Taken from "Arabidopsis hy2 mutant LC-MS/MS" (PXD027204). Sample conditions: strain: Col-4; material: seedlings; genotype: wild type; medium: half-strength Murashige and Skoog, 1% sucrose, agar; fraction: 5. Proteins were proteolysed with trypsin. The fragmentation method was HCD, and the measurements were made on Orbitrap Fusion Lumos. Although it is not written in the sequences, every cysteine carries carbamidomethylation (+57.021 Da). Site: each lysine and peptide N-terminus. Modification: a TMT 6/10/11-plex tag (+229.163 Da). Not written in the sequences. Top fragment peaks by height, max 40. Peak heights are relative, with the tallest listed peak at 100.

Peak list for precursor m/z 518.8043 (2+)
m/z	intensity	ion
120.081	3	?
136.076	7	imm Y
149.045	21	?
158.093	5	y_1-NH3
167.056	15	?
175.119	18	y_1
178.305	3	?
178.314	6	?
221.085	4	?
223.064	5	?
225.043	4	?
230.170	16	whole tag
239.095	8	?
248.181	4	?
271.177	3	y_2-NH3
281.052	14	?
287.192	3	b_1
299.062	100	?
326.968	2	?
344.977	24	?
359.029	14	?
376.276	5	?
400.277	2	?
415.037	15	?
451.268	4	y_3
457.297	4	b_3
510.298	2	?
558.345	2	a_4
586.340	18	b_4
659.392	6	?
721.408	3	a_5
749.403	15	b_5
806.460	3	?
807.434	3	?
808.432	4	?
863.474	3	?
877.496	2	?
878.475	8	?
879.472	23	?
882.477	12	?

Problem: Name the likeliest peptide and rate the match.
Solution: GVAEYIR [99%]

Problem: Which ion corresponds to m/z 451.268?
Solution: At m/z 451.268 the ion is y_3, which denotes the last 3 residues (YIR), charge 1+.

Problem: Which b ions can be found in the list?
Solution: b1, b3, b4 and b5.

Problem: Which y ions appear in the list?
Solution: y1 and y3.